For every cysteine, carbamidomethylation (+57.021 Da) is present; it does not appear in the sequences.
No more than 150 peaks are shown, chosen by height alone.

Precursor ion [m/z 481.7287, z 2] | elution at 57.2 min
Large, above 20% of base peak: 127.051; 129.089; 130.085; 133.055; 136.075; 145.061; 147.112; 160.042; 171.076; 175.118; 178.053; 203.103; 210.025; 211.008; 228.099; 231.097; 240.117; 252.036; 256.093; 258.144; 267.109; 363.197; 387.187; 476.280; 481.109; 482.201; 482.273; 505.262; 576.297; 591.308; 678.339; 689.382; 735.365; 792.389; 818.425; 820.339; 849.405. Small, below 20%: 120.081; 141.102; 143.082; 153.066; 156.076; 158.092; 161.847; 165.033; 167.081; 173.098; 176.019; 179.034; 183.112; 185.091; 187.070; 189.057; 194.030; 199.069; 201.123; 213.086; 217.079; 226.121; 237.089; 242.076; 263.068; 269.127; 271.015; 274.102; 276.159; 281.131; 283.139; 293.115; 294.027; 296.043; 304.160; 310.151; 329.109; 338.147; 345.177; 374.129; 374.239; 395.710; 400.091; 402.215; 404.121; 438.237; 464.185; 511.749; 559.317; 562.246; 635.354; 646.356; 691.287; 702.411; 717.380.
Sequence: (+42.01)-AGGGSDLSTR
Estimated confidence: 99%
Molecular formula: C37H63N13O17; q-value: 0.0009; Protein match: Nuclear body protein SP140-like protein (SP140L, Q9H930); Position in protein: 2-11; Taxon: Homo sapiens; Measured neutral mass: 961.443 Da; Order taken from the database: S8-T9
Fragment matches:
| m/z | ion |
|---|---|
| 143.082 | a(2) |
| 153.066 | b(2)-H2O |
| 158.092 | y(1)-NH3 |
| 171.076 | b(2) |
| 175.118 | y(1) |
| 228.099 | b(3) |
| 267.109 | b(4)-H2O |
| 363.197 | y(3) |
| 476.280 | y(4) |
| 591.308 | y(5) |
| 678.339 | y(6) |
| 735.365 | y(7) |
| 792.389 | y(8) |
| 849.405 | y(9) |

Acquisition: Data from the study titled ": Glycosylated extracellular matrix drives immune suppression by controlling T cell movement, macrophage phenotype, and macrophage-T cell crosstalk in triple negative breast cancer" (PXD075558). The specimen is from Homo sapiens. The digesting enzyme was trypsin. Mass spectrometer used: Q Exactive.